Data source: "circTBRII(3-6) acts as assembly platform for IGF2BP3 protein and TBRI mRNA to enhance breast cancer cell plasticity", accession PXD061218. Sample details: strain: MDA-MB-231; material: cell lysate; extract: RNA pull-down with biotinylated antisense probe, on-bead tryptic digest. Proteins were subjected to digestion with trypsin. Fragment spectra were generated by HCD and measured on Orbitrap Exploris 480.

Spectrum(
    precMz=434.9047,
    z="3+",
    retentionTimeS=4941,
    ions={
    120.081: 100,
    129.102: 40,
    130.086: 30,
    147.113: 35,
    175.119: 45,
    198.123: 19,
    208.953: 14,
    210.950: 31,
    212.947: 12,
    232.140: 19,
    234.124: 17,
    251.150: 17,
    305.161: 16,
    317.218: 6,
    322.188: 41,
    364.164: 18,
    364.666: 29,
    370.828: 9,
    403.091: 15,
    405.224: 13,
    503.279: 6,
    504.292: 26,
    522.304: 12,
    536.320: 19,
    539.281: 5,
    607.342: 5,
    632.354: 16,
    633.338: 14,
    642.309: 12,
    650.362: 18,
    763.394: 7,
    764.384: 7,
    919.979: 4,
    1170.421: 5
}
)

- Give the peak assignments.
  175.119 is y1, 536.320 is y4, 650.362 is y5, 251.150 is b2, 322.188 is b3, 522.304 is b5, 305.161 is y2-NH3, 632.354 is y5-H2O, 633.338 is y5-NH3, 763.394 is y6-H2O, 405.224 is b4-H2O, 504.292 is b5-H2O, 120.081 is immonium F

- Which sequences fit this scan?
  LHATVMNTLFR [secure]

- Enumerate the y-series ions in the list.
  y1, y4 and y5.